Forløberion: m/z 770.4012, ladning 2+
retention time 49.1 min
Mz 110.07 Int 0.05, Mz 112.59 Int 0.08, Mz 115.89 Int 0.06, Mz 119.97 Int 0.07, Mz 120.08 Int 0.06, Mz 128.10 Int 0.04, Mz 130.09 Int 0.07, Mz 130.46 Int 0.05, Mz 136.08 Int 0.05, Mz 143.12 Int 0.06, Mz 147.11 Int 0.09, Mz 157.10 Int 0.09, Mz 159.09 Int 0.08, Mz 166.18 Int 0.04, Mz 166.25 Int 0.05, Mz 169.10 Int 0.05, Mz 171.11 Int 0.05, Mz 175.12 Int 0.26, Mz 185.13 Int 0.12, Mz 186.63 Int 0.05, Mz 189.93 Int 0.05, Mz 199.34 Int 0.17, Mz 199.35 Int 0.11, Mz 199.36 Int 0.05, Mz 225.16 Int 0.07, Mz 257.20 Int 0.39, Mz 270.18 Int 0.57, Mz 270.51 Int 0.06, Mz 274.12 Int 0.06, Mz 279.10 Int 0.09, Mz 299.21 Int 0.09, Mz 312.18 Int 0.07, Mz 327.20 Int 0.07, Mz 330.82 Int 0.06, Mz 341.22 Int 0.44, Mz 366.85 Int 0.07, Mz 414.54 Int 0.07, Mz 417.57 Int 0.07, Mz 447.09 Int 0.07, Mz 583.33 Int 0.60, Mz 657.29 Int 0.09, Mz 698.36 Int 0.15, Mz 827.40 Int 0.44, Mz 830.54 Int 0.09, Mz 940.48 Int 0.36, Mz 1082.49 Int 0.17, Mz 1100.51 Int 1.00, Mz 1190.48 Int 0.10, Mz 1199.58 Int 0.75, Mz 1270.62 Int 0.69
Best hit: GVIAVC[Carbamidomethyl]LEDGTLHR, 0.99
Formula: C65H110N20O21S
Calculated monoisotopic mass: 1538.7875 Da
Share of listed intensity explained: 67%
Cleavages seen: 10 of 13
Source protein: Succinate dehydrogenase [ubiquinone] flavoprotein subunit, mitochondrial (G4LY63)
Protein's organism: Schistosoma mansoni
Stretches of unproven order: G1-V2, G10-L12
Fragment annotation: 110.07 (Imm-H), 143.12 (int AV-CO), 157.10 (b(2)), 171.11 (int AV), 175.12 (y(1)), 185.13 (int IA), 270.18 (b(3)), 274.12 (int C[Carbamidomethyl]L), 312.18 (y(2)), 341.22 (b(4)), 583.33 (y(5)), 698.36 (y(6)), 827.40 (y(7)), 940.48 (y(8)), 1100.51 (y(9)), 1199.58 (y(10)), 1270.62 (y(11))

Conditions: The sample was sourced from Schistosoma mansoni. Experimental condition: material: esophageal fragment of adult worm; time: adult, 45 days after mouse infection. The enzyme used for digestion was trypsin. Spectra were acquired on Q Exactive HF.